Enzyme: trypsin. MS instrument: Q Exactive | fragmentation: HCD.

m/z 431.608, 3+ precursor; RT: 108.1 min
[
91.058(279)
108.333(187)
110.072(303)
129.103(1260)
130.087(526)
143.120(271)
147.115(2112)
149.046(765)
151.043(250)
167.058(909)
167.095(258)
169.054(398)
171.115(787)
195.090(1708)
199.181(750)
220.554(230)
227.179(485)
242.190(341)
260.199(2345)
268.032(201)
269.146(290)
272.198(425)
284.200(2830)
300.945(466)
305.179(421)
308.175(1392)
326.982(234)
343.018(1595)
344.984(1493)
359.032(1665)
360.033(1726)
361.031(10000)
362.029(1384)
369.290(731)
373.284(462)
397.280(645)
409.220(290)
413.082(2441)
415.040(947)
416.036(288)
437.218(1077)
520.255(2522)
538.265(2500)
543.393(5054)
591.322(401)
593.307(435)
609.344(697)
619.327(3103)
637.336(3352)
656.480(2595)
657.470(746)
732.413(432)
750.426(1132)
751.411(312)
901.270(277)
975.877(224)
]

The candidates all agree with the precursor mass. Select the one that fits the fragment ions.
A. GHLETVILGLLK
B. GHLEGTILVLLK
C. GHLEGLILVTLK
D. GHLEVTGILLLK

Answer: A, GHLETVILGLLK.

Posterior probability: 99%
What each peak is:
mz,ion
110.072,H immonium
129.103,y1-H2O
130.087,y1-NH3
143.120,internal LG-CO
147.115,y1
167.095,a2
171.115,internal LG
195.090,b2
199.181,internal IL-CO
227.179,internal IL
242.190,y2-H2O
260.199,y2
272.198,y5++
284.200,internal ILG
308.175,b3
373.284,y3
437.218,b4
520.255,b5-H2O
538.265,b5
543.393,y5
609.344,a6
619.327,b6-H2O
637.336,b6
656.480,y6
732.413,b7-H2O
750.426,b7